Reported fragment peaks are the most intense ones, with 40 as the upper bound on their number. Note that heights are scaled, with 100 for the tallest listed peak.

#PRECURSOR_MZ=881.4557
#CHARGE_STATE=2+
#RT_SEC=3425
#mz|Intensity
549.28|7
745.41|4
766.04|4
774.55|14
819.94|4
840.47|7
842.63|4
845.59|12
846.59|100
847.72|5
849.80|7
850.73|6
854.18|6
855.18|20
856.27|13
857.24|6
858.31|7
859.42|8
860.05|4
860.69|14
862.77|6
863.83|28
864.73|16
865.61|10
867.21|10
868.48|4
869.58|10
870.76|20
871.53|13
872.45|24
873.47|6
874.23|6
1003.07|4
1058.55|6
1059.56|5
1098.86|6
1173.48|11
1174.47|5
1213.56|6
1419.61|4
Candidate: (carb)-ESAPFAVIGSNTVVEAK [0.40] / STGKENQITITNDKGR [0.05]
Precursor neutral mass: 1760.897 Da
Ions assigned for the leading candidate: b7 745.41 | b8-H2O 840.47 | b8 858.31 | precursor-H2O²⁺ 872.45

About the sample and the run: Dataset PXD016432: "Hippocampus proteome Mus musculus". Taxonomy: Mus musculus. The enzyme used for digestion was trypsin. Fragmentation by CID; spectra measured on Orbitrap Fusion ETD. Fragment m/z values are accurate only to about 0.5.